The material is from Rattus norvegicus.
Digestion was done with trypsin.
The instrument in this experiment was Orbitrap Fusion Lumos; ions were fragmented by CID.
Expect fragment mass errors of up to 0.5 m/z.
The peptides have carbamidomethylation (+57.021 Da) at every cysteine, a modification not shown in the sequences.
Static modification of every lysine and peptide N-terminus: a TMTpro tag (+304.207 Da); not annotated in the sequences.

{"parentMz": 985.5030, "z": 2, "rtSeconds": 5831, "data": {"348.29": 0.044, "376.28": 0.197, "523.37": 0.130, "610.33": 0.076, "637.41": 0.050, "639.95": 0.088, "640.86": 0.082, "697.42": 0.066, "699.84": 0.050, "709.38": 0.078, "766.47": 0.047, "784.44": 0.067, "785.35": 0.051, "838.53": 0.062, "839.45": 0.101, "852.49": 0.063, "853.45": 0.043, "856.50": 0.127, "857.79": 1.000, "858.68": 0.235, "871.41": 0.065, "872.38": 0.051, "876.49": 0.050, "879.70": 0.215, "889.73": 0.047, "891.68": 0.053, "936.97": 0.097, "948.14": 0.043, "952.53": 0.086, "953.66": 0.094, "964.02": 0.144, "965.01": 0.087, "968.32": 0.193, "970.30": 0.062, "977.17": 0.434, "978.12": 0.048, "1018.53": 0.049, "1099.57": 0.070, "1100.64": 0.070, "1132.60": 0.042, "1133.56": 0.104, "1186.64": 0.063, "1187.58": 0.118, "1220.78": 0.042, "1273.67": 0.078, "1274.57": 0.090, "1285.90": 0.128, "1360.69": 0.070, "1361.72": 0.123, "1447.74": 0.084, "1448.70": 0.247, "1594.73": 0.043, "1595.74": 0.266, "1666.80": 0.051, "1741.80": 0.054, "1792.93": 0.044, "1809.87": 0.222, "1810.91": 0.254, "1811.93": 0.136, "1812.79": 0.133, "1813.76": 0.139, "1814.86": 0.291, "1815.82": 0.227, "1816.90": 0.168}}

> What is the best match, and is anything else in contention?
AFSSSSFNSNTFLTR
Confidence: almost certain, 99%

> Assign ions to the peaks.
* 376.28 = b1
* 523.37 = b2
* 952.53 = y8
* 1447.74 = y13
* 1273.67 = y11
* 610.33 = b3
* 1099.57 = y9
* 1360.69 = y12
* 784.44 = b5
* 697.42 = b4
* 871.41 = b6
* 1186.64 = y10
* 838.53 = y7
* 1666.80 = a13
* 637.41 = y5
* 1018.53 = b7
* 766.47 = b5-H2O
* 348.29 = a1
* 1594.73 = y14
* 1132.60 = b8

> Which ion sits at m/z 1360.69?
The peak at m/z 1360.69 is the ion y12, which here means the last 12 residues (SSSFNSNTFLTR), charge 1+.

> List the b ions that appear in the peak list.
b1, b2, b3, b4, b5, b6, b7 and b8.